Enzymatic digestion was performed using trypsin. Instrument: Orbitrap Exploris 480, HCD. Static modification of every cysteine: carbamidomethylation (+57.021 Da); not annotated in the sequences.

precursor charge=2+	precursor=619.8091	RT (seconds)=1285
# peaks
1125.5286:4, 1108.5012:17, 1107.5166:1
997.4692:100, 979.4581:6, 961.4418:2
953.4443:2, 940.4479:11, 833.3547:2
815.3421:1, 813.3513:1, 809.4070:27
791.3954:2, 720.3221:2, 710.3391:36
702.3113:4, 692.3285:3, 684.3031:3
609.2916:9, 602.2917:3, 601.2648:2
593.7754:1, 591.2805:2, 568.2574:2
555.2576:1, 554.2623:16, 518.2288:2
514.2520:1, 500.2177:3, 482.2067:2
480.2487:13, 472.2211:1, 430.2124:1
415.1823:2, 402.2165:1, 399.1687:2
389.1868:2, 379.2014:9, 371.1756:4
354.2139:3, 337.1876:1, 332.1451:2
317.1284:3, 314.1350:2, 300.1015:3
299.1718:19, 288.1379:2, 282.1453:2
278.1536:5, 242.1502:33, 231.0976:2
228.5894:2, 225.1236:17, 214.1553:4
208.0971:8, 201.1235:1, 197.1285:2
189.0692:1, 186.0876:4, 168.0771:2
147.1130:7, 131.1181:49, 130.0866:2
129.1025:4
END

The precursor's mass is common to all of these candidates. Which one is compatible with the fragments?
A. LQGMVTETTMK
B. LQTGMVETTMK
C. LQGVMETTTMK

A
How many b and y ions match? 13 for A, 8 for B and 10 for C.

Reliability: 99%
Assignments: 147.11 [y1 +K] | 278.15 [y2 +M] | 379.20 [y3 +T] | 480.25 [y4 +T] | 609.29 [y5 +E] | 710.34 [y6 +T] | 809.41 [y7 +V] | 940.45 [y8 +M] | 997.47 [y9 +G] | 1125.53 [y10 +Q] | 242.15 [b2 +LQ] | 299.17 [b3 +G] | 430.21 [b4 +M] | 129.10 [y1-H2O] | 130.09 [y1-NH3] | 591.28 [y5-H2O] | 692.33 [y6-H2O] | 791.40 [y7-H2O] | 979.46 [y9-H2O] | 1107.52 [y10-H2O] | 1108.50 [y10-NH3] | 554.26 [y10-H2O 2+] | 225.12 [b2-NH3] | 282.15 [b3-NH3] | 214.16 [a2] | 402.22 [a4] | 186.09 [internal-QG] | 189.07 [internal-GM] | 201.12 [internal-VT] | 231.10 [internal-TE] | 288.14 [internal-GMV] | 314.14 [internal-TET-H2O] | 317.13 [internal-QGM] | 332.15 [internal-TET] | 389.19 [internal-GMVT]